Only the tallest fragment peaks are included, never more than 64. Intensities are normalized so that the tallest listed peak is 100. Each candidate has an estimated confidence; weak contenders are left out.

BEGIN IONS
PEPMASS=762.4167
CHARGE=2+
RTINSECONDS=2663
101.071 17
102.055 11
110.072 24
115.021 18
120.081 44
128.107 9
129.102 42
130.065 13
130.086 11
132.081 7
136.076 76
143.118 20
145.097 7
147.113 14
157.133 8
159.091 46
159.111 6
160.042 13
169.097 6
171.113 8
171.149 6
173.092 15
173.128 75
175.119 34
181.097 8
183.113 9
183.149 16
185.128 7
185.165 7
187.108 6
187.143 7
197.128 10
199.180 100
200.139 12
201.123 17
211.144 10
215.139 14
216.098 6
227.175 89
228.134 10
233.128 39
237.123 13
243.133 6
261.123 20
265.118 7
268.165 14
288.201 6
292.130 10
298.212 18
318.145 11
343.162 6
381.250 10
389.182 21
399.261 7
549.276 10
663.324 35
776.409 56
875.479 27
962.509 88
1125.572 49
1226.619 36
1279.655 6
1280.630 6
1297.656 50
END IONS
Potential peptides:
* LLATYSVLNC[Carbamidomethyl]TLR (99%)
Modified residues: carbamidomethylation on C10
Chemical formula: C67H114N18O20S
Bond coverage: 10 of 12
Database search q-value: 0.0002
Order not fixed by the main ion series: C10-T11
Assigned peaks:
imm. Y	136.076
internal AT-CO	145.097
internal LA-CO	157.133
internal SV-CO	159.111
internal SV-H2O	169.097
internal AT	173.092
y1	175.119
internal LA	185.128
internal SV	187.108
internal TL-CO	187.143
internal TL-H2O	197.128
a2	199.180
internal LN-CO	200.139
internal TL	215.139
b2	227.175
internal LN	228.134
internal TY-CO	237.123
internal TY	265.118
y2	288.201
b3	298.212
b4-H2O	381.250
b4	399.261
y4	549.276
y5	663.324
y6	776.409
y7	875.479
y8	962.509
y9	1125.572
y10	1226.619
y11-H2O	1279.655
y11-NH3	1280.630
y11	1297.656

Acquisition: This one is from Nicotiana benthamiana. Recorded for this sample: material: leaf GFP affinity capture eluate; extract: GFP-Trap pull-down, in-gel trypsin digest. For digestion, trypsin was used. Measurements were performed with Q Exactive as the instrument.